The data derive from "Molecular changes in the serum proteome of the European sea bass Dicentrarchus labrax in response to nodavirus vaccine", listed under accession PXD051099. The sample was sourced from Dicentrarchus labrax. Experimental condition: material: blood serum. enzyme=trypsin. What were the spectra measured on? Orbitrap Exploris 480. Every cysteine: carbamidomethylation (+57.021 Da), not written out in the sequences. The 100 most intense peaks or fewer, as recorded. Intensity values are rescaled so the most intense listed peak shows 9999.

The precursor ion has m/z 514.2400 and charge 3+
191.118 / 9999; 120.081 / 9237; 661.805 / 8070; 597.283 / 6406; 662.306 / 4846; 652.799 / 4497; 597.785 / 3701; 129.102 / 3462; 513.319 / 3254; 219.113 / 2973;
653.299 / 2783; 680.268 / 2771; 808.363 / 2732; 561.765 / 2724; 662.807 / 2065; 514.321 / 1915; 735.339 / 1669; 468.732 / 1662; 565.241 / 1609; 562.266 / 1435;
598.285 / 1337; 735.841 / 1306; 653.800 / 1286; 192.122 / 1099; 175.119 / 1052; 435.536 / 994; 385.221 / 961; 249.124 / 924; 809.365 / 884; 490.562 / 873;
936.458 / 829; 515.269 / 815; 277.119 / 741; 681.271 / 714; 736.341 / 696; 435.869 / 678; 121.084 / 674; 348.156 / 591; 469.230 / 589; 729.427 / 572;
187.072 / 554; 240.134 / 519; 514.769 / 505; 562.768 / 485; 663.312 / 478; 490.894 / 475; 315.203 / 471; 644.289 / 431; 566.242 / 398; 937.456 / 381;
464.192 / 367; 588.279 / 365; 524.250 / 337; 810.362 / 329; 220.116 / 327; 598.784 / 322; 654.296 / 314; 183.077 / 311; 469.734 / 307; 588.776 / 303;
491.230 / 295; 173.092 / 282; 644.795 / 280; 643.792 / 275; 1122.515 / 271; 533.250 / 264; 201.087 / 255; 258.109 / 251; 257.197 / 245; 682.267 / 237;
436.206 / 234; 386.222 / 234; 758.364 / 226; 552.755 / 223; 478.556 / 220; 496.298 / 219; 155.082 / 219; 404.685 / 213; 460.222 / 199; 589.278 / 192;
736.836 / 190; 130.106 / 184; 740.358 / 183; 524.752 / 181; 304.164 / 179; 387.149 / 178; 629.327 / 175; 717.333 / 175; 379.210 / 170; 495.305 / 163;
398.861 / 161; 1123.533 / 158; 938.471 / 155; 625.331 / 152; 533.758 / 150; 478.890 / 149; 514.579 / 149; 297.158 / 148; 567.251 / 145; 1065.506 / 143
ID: AFEAGEKKDTCER
Probability: 0.99
Mods: only the fixed ones
Chemical formula: C63H101N19O24S
Calculated mass: 1539.6988 Da
Bond coverage: 12 of 12
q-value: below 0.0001
From protein: Integrin beta (LOC127368572, A0A8P4KS23)
Species: Dicentrarchus labrax
Measured neutral mass: 1539.698 Da
Residues whose order the peaks leave open: none
Fragment annotation:
imm F: 120.081
imm F M+1: 121.084
int EA-CO: 173.092
y1: 175.119
int EA-H2O: 183.077
int GE: 187.072
a2: 191.118
a2 M+1: 192.122
int EA: 201.087
b2: 219.113
b2 M+1: 220.116
int FE-CO: 249.124
int KK: 257.197
int EAG: 258.109
int FE: 277.119
y2: 304.164
b3: 348.156
int EAGE: 387.149
y6++: 404.685
y7-NH3++: 460.222
y3: 464.192
y7++: 468.732
y7++ M+1: 469.230
y7++ M+2: 469.734
y12+++: 490.562
y12+++ M+1: 490.894
y12+++ M+2: 491.230
y8-H2O++: 524.250
y8-H2O++ M+1: 524.752
y8++: 533.250
y9-H2O++: 552.755
y9++: 561.765
y9++ M+1: 562.266
y9++ M+2: 562.768
y4: 565.241
y4 M+1: 566.242
y4 M+2: 567.251
y10-H2O++: 588.279
y10-H2O++ M+1: 588.776
y10-H2O++ M+2: 589.278
y10++: 597.283
y10++ M+1: 597.785
y10++ M+2: 598.285
y10++ M+3: 598.784
y11-H2O++: 652.799
y11-H2O++ M+1: 653.299
y11-H2O++ M+2: 653.800
y11-H2O++ M+3: 654.296
y11++: 661.805
y11++ M+1: 662.306
y11++ M+2: 662.807
y11++ M+3: 663.312
y5: 680.268
y5 M+1: 681.271
y12++: 735.339
y12++ M+1: 735.841
y12++ M+2: 736.341
y12++ M+3: 736.836
y6: 808.363
y6 M+1: 809.365
y6 M+2: 810.362
y7: 936.458
y7 M+1: 937.456
y8: 1065.506
y9: 1122.515